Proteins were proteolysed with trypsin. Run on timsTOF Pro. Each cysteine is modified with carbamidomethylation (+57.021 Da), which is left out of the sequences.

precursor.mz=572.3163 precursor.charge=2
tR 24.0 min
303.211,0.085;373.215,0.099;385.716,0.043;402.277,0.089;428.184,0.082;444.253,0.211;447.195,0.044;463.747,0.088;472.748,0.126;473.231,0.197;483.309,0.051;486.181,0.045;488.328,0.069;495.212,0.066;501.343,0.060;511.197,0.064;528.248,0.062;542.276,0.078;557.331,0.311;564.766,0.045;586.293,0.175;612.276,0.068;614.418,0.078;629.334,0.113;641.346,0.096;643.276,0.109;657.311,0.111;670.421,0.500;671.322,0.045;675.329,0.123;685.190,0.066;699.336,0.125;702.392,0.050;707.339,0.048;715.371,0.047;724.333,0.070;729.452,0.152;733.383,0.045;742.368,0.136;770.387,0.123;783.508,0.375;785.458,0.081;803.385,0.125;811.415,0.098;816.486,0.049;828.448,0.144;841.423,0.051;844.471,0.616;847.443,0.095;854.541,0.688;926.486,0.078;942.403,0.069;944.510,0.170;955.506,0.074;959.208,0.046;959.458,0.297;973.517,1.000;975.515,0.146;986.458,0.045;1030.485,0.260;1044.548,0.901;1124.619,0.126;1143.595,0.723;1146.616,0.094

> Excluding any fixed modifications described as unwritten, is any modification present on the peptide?
No reportable modification.

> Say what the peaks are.
402.277 y4, 501.343 y5, 614.418 y6, 729.452 y7, 844.471 y8, 973.517 y9, 1044.548 y10, 742.368 b7, 841.423 b8, 955.506 y9-H2O

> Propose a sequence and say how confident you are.
VAEDDLVVVGK
Probability correct: 99%
Runners-up: none